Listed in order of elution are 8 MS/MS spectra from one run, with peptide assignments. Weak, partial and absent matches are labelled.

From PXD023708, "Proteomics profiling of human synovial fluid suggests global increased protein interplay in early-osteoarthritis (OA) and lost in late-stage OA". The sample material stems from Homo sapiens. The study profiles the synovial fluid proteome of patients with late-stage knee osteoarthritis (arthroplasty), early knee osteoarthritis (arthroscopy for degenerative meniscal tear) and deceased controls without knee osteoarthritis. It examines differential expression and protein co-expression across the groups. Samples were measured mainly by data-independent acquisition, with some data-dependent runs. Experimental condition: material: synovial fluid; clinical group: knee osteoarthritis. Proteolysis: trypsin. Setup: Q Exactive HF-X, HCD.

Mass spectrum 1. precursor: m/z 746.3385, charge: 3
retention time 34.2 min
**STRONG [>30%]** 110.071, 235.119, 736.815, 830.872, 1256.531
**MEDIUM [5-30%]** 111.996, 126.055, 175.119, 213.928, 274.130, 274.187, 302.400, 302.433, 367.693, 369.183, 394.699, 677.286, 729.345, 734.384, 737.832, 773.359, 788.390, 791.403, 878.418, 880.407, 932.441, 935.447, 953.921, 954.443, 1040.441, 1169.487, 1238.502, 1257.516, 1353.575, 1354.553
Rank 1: GDGTFVDAAASAGVDDPH[+57.0215]QHGR - 20%; GDGTFVDAAASAGVDDPHQH[+57.0215]GR - 20%
Positional isomers that this scan does not fully resolve.
Interpreted peaks (best match): {"H immonium": 110.071, "y1+": 175.119, "y6++": 394.699, "y15++": 773.359, "y6+": 788.390, "y16++": 830.872, "y17++": 880.407}

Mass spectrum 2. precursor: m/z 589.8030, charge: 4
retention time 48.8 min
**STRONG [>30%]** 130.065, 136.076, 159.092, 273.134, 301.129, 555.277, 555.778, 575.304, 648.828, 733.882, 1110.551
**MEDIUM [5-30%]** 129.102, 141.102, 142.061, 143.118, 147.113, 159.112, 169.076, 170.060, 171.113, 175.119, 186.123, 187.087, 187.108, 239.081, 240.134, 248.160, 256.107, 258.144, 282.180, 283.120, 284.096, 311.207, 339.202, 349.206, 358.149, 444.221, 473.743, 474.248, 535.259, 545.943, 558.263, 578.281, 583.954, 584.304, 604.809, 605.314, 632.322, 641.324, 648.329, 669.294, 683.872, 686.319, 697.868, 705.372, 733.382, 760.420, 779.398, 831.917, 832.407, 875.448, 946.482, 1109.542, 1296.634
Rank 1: K[+57.0215]LISVDTEHSNIYLQNGPDR - 30%; [+57.0215]-KLISVDTEHSNIYLQNGPDR - 10%
Positional isomers that this scan does not fully resolve.
Interpreted peaks (best match): {"Y immonium": 136.076, "b2-H2O++": 141.102, "y1+": 175.119, "b2-NH3+": 282.180, "y4+": 444.221, "y5+": 558.263, "b10-H2O++": 575.304, "b10++": 584.304, "b11-H2O++": 632.322, "b11++": 641.324, "y6-NH3+": 669.294, "y6+": 686.319, "b12++": 697.868, "b13++": 779.398}

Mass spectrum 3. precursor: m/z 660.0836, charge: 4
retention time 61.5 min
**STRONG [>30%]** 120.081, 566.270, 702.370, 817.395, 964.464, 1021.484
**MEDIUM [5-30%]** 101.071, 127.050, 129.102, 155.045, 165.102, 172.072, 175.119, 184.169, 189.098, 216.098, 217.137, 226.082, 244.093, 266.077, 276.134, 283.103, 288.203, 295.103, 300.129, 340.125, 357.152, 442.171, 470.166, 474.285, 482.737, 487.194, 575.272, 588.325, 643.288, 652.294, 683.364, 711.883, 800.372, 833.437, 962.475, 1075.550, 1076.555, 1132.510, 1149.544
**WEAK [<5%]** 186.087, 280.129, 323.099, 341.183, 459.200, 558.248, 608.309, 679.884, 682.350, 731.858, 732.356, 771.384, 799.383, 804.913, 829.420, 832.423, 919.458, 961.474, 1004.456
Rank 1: no reliable match

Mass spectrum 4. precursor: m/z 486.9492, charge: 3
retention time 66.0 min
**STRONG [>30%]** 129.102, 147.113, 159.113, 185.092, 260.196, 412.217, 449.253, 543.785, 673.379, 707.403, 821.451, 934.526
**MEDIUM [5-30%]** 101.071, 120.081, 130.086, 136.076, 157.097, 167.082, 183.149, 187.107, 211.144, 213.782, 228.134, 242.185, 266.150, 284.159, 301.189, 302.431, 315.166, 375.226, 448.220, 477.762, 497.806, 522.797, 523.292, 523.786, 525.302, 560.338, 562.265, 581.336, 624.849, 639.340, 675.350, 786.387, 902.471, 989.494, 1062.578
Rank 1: IPSVQINFK[+57.0215]DLK - 75%
Interpreted peaks: {"Q immonium": 101.071, "F immonium": 120.081, "y1-H2O+": 129.102, "y1-NH3+": 130.086, "y1+": 147.113, "int. PS-CO": 157.097, "int. SV-CO": 159.113, "int. PS-H2O": 167.082, "a2+": 183.149, "int. PS": 185.092, "int. SV": 187.107, "b2+": 211.144, "int. VQ": 228.134, "y2-H2O+": 242.185, "y2+": 260.196, "int. PSV-H2O": 266.150, "int. PSV": 284.159, "int. SVQ": 315.166, "y3+": 375.226, "int. PSVQ": 412.217, "int. FK[+57.0215]D": 448.220, "y11+++": 449.253, "y8-H2O++": 522.797, "y8-NH3++": 523.292, "b5+": 525.302, "y4+": 560.338, "int. NFK[+57.0215]D": 562.265, "y9++": 581.336, "y10++": 624.849, "y11++": 673.379, "y5+": 707.403, "y6+": 821.451, "y7+": 934.526, "y8+": 1062.578}

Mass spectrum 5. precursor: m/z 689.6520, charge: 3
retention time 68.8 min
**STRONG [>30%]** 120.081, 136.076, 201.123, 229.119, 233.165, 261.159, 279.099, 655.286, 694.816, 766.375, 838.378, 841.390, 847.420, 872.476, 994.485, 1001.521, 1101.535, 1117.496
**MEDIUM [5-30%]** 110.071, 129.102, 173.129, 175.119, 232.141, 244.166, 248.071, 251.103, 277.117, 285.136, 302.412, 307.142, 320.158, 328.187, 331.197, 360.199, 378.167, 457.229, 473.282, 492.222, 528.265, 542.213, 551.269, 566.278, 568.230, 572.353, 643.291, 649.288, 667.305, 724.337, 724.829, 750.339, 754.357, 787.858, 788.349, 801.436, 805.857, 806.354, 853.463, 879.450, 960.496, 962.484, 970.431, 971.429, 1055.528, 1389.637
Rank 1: DIVEYYNDSN[+0.9840]GSHVLQGR - 95%
Matched intensity: 28%; Order taken from the database: D1-I2, Y6-D8, S9-N10, G11-H13
Interpreted peaks: {"H immonium": 110.071, "Y immonium": 136.076, "y1+": 175.119, "a2+": 201.123, "b2+": 229.119, "y2+": 232.141, "b3+": 328.187, "y3+": 360.199, "b4+": 457.229, "y4+": 473.282, "y10++": 528.265, "y5+": 572.353, "y13++": 724.337, "y14++": 805.857, "y14++ iso1": 806.354, "y8+": 853.463, "y10+": 1055.528}

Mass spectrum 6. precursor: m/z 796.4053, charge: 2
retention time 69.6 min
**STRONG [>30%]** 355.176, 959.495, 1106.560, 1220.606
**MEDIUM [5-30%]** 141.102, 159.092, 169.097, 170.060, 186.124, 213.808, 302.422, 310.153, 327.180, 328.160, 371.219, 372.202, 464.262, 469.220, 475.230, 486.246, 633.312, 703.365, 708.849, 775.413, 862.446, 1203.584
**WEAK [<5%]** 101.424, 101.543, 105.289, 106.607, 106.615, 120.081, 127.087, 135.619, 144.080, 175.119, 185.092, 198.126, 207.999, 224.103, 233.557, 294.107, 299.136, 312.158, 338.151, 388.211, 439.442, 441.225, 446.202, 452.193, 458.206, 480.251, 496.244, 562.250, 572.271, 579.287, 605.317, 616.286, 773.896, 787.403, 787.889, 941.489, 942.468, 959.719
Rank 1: WK[+57.0215]NFPSPVDAAFR - 75%
Interpreted peaks: {"F immonium": 120.081, "W immonium": 159.092, "y1+": 175.119, "int. PS": 185.092, "b2-NH3+": 355.176, "b2+": 372.202, "y7++": 388.211, "int. NFPS": 446.202, "y4+": 464.262, "b3-NH3+": 469.220, "y9++": 480.251, "b3+": 486.246, "y5+": 579.287, "a4+": 605.317, "b4-NH3+": 616.286, "b4+": 633.312, "y12++": 703.365, "y7+": 775.413, "precursor-H2O++": 787.403, "precursor-NH3++": 787.889, "y8+": 862.446, "y9-H2O+": 941.489, "y9-NH3+": 942.468, "y9+": 959.495, "y10+": 1106.560, "y11-NH3+": 1203.584, "y11+": 1220.606}

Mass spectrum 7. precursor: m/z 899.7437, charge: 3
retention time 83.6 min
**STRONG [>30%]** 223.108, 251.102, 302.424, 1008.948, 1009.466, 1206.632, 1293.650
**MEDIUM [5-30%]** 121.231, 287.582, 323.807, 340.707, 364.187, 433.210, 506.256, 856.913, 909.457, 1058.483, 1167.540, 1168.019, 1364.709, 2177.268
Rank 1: SYLSMVGSC[+57.0215]C[+57.0215]TSASPTVC[+57.0215]FLK[+57.0215]ER - 35%
Interpreted peaks: {"a2+": 223.108, "b2+": 251.102, "b3+": 364.187, "b4-H2O+": 433.210, "y14++": 856.913, "y6+": 909.457, "y17++": 1008.948, "y18++": 1058.483, "y20++": 1167.540, "y9+": 1206.632, "y10+": 1293.650, "y11+": 1364.709}

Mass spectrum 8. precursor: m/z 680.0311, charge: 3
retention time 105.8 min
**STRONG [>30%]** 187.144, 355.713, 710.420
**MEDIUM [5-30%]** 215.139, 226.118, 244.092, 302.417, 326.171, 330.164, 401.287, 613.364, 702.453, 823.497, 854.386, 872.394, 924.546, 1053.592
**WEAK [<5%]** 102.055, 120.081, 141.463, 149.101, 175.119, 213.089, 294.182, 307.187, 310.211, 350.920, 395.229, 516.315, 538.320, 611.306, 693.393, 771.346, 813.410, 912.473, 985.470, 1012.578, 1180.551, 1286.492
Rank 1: TLDLGEN[+0.9840]QLETLPPDLLR - 80%; TLDLGENQ[+0.9840]LETLPPDLLR - 20%
Positional isomers that this scan does not fully resolve.
Interpreted peaks (best match): {"E immonium": 102.055, "y1+": 175.119, "a2+": 187.144, "int. PD": 213.089, "b2+": 215.139, "int. N[+0.9840]Q": 244.092, "y5++": 307.187, "int. PDL": 326.171, "b3+": 330.164, "y6++": 355.713, "y3+": 401.287, "y4+": 516.315, "b6-H2O+": 611.306, "y5+": 613.364, "y6-NH3+": 693.393, "y6+": 710.420, "y7+": 823.497, "b8-H2O+": 854.386, "b8+": 872.394, "y16++": 912.473, "y8+": 924.546, "b9+": 985.470, "y9+": 1053.592}